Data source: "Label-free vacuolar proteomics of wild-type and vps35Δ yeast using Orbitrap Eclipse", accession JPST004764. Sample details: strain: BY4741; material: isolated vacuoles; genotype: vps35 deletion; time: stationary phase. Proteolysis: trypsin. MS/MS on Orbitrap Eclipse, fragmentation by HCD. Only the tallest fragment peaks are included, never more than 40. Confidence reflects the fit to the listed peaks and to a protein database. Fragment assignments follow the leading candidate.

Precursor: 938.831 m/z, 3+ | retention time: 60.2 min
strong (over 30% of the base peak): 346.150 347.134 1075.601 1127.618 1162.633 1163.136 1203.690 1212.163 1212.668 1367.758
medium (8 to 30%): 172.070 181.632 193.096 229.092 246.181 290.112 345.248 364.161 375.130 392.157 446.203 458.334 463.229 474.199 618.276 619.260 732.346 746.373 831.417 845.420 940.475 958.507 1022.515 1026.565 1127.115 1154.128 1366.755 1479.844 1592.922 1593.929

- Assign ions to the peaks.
  y20++ isotope 1163.136, y20++ 1162.633, y21++ isotope 1212.668, y9 1075.601, y11 isotope 1367.758, y10 1203.690, y21++ 1212.163, y11 1366.755, a4 364.161, y12 1479.844, y13 isotope 1593.929, b4-NH3 375.130, b3 229.092, y19++ 1127.115, y2 246.181, b5-NH3 474.199, y13 1592.922, b2 172.070, y3 345.248, y4 458.334, y20-NH3++ 1154.128, int(PEIYD) 618.276, b4 392.157

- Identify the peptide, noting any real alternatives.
  GNGYVATTSEEILLYKPEIYDIVVK
Assignment confidence: confident, 99%